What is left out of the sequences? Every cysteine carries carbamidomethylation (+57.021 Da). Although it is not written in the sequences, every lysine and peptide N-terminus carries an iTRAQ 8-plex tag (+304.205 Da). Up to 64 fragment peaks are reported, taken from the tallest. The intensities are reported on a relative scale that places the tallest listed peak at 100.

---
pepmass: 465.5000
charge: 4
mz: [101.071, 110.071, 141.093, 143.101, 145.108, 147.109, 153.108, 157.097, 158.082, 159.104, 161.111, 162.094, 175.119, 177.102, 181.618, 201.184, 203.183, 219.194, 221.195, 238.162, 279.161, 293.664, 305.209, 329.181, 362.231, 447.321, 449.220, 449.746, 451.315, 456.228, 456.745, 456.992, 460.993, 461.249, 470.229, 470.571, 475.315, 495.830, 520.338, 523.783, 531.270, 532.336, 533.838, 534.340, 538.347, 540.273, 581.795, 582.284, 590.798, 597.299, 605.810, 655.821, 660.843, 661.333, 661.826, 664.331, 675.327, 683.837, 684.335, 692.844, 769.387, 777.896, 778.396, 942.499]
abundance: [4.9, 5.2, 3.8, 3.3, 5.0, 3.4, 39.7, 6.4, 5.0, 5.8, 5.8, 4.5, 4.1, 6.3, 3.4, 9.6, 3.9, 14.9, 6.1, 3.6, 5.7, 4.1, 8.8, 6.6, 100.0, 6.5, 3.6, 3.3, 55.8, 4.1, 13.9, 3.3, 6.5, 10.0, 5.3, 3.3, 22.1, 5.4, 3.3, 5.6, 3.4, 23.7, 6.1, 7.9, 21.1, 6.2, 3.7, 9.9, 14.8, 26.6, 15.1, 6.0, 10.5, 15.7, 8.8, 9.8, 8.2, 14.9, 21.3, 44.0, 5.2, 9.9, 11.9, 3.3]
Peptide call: GLGFTHEM(ox)QSK
Confidence: 99%
Other contenders: n/a
Mods: oxidation on M8
Chemical formula: C67[13C]14H131N21[15N]2O24S
Theoretical neutral mass: 1857.9868 Da
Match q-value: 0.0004
Species: Phaeodactylum tricornutum
Observed mass: 1857.971 Da
Peak identities: 451.315 -> y1, 538.347 -> y2, 540.273 -> y6++, 590.798 -> y7++, 664.331 -> y8++, 692.844 -> y9++, 362.231 -> b1, 475.315 -> b2, 532.336 -> b3, 523.783 -> b7++, 597.299 -> b8++, 661.333 -> b9++, 520.338 -> y2-H2O, 531.270 -> y6-H2O++, 581.795 -> y7-H2O++, 582.284 -> y7-NH3++, 655.821 -> y8-NH3++, 660.843 -> y9-CH4SO++, 683.837 -> y9-H2O++, 684.335 -> y9-NH3++, 447.321 -> a2, 460.993 -> parent-H2O++++, 461.249 -> parent-NH3++++, 101.071 -> imm Q, 110.071 -> imm H, 305.209 -> intact tag

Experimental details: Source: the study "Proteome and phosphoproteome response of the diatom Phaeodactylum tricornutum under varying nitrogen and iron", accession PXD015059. This one is from Phaeodactylum tricornutum. Recorded for this sample: material: cells. Proteolysis was carried out with trypsin. Instrument | LTQ Orbitrap Velos.